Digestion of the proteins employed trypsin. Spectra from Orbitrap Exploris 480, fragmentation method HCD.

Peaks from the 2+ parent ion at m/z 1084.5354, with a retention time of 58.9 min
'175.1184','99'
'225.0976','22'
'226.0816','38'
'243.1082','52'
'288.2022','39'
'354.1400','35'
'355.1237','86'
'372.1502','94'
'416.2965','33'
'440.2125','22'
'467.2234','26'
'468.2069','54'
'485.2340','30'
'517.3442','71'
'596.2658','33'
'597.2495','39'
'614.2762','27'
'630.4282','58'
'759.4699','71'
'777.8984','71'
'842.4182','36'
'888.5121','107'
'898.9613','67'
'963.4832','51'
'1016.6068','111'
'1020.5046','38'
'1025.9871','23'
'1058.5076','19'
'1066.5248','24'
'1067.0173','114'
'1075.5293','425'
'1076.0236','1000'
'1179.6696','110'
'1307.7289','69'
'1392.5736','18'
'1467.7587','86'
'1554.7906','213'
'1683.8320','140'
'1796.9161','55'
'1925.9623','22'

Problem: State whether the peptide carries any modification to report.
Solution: Yes - carbamidomethylation on C7.

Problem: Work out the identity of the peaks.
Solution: 175.1184 is y1 | 225.0976 is b2-18 | 226.0816 is b2-17 | 243.1082 is b2 | 288.2022 is y2 | 354.1400 is b3-18 | 355.1237 is b3-17 | 372.1502 is b3 | 416.2965 is y3 | 467.2234 is b4-18 | 468.2069 is b4-17 | 485.2340 is b4 | 517.3442 is y4 | 596.2658 is b5-18 | 597.2495 is b5-17 | 614.2762 is b5 | 630.4282 is y5 | 759.4699 is y6 | 777.8984 is y12(2+) | 842.4182 is y13(2+) | 888.5121 is y7 | 898.9613 is y14(2+) | 963.4832 is y15(2+) | 1016.6068 is y8 | 1020.5046 is y16(2+) | 1075.5293 is prec-18(2+) | 1076.0236 is prec-17(2+) | 1179.6696 is y9 | 1307.7289 is y10 | 1392.5736 is b11-17 | 1467.7587 is y11 | 1554.7906 is y12 | 1683.8320 is y13 | 1796.9161 is y14 | 1925.9623 is y15

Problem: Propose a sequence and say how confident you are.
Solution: QNELESC(cam)QYKEEITKLR
P(correct): 99%